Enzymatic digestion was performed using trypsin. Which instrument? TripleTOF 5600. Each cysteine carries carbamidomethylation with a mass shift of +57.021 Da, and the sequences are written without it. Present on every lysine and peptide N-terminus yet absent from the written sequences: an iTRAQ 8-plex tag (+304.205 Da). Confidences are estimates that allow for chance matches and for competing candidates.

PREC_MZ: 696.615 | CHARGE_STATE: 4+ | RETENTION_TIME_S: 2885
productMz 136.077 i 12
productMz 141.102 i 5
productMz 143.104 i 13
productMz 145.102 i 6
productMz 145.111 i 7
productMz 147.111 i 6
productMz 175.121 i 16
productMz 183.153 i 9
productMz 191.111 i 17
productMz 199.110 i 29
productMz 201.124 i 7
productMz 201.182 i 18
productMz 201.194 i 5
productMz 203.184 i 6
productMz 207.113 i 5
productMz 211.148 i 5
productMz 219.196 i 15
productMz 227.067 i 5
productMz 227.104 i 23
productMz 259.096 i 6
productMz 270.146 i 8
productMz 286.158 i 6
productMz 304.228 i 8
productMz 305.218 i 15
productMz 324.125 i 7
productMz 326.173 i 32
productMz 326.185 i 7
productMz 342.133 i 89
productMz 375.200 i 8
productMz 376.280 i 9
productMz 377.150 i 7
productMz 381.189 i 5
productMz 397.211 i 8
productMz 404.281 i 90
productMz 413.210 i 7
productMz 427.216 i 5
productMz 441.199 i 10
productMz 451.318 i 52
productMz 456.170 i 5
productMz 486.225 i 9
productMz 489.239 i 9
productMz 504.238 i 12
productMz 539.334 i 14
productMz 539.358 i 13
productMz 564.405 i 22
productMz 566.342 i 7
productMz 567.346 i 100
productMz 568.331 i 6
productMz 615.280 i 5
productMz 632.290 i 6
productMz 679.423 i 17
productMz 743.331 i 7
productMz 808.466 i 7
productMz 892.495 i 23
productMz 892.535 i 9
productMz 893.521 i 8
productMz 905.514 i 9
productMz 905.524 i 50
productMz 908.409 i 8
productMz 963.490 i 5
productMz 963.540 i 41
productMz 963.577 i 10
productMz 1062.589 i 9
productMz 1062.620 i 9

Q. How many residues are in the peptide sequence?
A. It contains 19 residues.

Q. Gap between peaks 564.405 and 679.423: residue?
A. They sit 115.018 apart, and that matches aspartate (D) (residue mass 115.027).

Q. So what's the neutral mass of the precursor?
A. The m/z less the proton mass (1.00728), all multiplied by 4, is 2782.431 Da.

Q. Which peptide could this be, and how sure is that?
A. VYPLDAVFDNPEDVPEDIK - 0.99

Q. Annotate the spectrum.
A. 136.077: Imm-Y, 227.104: int(PE), 326.173: int(PLD), 376.280: a1, 404.281: b1, 441.199: int(PEDV), 451.318: y1, 456.170: int(DNPE), 539.358: a2, 564.405: y2, 567.346: b2, 679.423: y3, 808.466: y4, 892.495: b5, 905.524: y5, 963.540: b6, 1062.620: b7

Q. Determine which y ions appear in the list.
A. y1, y2, y3, y4 and y5.

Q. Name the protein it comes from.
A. Enoyl-[acyl-carrier-protein] reductase [NADH], chloroplastic (ENR1-3, D8KXZ8), residues 157 to 175; the same sequence is also encoded elsewhere (other genes: 3).